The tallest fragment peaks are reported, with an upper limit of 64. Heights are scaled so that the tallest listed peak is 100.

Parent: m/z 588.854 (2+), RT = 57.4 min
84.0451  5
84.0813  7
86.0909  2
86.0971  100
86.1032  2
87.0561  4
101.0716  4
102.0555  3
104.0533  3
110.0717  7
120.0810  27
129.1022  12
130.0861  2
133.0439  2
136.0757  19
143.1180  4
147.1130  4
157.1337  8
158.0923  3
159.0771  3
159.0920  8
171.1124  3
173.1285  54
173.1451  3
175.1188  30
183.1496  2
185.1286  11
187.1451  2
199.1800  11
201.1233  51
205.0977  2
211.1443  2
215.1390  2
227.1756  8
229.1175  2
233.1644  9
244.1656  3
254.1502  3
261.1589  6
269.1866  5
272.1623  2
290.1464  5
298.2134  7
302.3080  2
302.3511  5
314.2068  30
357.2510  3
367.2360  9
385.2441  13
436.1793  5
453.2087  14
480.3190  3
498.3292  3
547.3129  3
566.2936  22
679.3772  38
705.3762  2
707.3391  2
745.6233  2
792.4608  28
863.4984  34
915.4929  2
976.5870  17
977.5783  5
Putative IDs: {"SLLAILLYDR": "confident, 99%"}
Chemical formula: C55H93N13O15
Calculated mass: 1175.6914 Da
Intensity explained: 75%
Backbone bonds with an ion: 8 of 9
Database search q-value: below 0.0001
Residues whose order the peaks leave open: S1-L2
Peak annotations: {"L/I immonium": 86.0971, "a2": 173.1285, "b2": 201.1233, "y5": 679.3772, "y7": 863.4984, "y1": 175.1188, "b3": 314.2068, "y6": 792.4608, "y4": 566.2936, "Y immonium": 136.0757, "y8": 976.5870, "y3": 453.2087, "b4": 385.2441, "internal-LA": 185.1286, "internal-LL-CO": 199.1800, "b4-H2O": 367.2360, "internal-LL": 227.1756, "internal-LA-CO": 157.1337, "internal-LLA": 298.2134, "y2": 290.1464, "y3-NH3": 436.1793, "b5": 498.3292, "b5-H2O": 480.3190, "a4": 357.2510, "y1-NH3": 158.0923}

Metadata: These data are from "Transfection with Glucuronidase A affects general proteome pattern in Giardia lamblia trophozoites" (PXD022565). The sample derives from Giardia duodenalis assemblage B. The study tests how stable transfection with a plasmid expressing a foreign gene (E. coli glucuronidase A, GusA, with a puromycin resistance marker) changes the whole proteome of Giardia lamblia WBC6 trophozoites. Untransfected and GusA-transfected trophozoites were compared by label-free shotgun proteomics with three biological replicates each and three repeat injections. Sample details: strain: WBC6; material: trophozoites; genotype: wild type (untransfected); medium: modified TYI-S-33. Proteolysis: trypsin. Measured on Q Exactive HF (HCD).